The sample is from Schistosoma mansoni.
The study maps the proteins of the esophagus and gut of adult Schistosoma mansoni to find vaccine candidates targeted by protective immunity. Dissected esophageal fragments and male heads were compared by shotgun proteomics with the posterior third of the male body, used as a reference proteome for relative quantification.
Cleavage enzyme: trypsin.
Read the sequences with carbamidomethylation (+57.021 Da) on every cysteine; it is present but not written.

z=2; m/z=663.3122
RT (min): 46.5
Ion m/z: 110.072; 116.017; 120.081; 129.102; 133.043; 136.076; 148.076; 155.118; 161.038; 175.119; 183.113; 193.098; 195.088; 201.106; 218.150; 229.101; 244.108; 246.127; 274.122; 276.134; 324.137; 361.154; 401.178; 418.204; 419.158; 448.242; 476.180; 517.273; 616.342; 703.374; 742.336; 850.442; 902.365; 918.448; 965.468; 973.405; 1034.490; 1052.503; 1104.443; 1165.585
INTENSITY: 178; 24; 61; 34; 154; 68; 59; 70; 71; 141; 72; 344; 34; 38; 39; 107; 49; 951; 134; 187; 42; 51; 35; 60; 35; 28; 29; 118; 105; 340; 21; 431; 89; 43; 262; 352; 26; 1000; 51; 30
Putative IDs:
#1 CLSDFSVVNER - high
Modified residues: only the fixed ones | Theoretical neutral mass: 1324.6082 Da | Precursor neutral mass: 1324.610 Da | Order not fixed by the main ion series: N9-E10
Peak assignments:
ion	m/z
y1	175.119
y3	418.204
y4	517.273
y5	616.342
y6	703.374
y7	850.442
y8	965.468
y9	1052.503
y10	1165.585
b2	274.122
b3	361.154
b4	476.180
y3-NH3	401.178
y9-H2O	1034.490
a1	133.043
a2	246.127
immonium F	120.081